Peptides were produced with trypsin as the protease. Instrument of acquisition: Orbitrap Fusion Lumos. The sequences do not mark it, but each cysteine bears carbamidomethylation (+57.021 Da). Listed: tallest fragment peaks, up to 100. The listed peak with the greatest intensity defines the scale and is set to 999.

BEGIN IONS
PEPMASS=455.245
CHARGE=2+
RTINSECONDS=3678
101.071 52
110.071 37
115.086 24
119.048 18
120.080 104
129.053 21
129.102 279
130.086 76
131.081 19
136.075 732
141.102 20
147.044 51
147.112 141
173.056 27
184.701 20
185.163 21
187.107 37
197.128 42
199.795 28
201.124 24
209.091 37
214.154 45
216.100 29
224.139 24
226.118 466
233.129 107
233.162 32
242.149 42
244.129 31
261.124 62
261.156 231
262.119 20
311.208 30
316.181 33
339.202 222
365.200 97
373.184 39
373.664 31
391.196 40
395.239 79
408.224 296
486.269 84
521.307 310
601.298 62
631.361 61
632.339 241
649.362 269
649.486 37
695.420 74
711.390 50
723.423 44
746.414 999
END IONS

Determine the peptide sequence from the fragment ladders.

Taking the precursor at m/z 455.245 with its charge of 2+, we get a neutral mass of 908.475 Da.

y series | from C-terminus | start H2O + H+ (19.018):
y1 147.112: +128.094 = K
y2 261.156: +114.044 = N
y3 408.224: +147.068 = F
y4 521.307: +113.083 = L/I
y5 649.362: +128.055 = Q
y6 746.414: +97.052 = P
Last y ion to MH+: 163.07 = Y

It matches YPQIFNK, which is 908.476 Da by calculation. Telling L from I takes more than these masses.

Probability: 99%
Assignments: 101.071 is imm. Q, 120.080 is imm. F, 129.102 is y1-H2O, 130.086 is y1-NH3, 136.075 is imm. Y, 147.112 is y1, 214.154 is internal-QI-CO, 226.118 is internal-PQ, 233.129 is a2, 242.149 is internal-QI, 244.129 is y2-NH3, 261.124 is b2, 261.156 is y2, 262.119 is internal-FN, 339.202 is internal-PQI, 365.200 is y6-NH3^2+, 391.196 is y3-NH3, 408.224 is y3, 486.269 is internal-PQIF, 521.307 is y4, 632.339 is y5-NH3, 649.362 is y5, 746.414 is y6